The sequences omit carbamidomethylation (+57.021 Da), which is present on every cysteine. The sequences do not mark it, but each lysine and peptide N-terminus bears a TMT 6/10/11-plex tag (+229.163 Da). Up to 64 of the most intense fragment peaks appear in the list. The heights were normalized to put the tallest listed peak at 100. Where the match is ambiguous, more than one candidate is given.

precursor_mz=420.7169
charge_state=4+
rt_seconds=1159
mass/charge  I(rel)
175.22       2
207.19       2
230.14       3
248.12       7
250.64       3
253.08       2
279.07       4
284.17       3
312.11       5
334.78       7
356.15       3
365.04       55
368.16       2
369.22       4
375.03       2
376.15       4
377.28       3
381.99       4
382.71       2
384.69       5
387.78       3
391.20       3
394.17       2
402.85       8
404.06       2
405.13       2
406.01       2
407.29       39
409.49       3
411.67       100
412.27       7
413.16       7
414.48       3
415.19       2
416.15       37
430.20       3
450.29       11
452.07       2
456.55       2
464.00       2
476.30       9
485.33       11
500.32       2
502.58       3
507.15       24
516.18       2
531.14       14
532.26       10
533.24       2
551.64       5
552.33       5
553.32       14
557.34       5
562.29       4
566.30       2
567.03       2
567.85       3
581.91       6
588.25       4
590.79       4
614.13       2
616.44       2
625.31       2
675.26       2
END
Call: AEHTLMGPGGSTHR
Estimated probability: 99%
PTMs: only the fixed ones
Calculated monoisotopic mass: 1678.8412 Da
Precursor mass error: -1.6 ppm
Explained intensity: 25%
Bond coverage: 7 of 13
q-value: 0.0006
Source protein: ARF GTPase-activating protein GIT1 (Git1, Q68FF6)
Position in protein: 497-510
Protein's organism: Mus musculus
Fragment annotation: y2 312.11, y3 413.16, precursor-H2O++++ 416.15, b2 430.20, y9++ 450.29, b7-H2O++ 476.30, b7++ 485.33, y4 500.32, y10++ 507.15, b9-H2O++ 553.32

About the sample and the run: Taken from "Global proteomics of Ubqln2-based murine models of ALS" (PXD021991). Organisms in this study: Homo sapiens and Mus musculus. Conditions of this sample: material: hippocampus; tmt channels: Ubqln2 knockout and wild type littermates mixed; method: TMT10-plex SPS-MS3, Orbitrap Fusion; fraction: 11. Protein digestion was performed with trypsin. How were the ions fragmented? By CID. The fragment scans are low resolution (about ±0.5 m/z).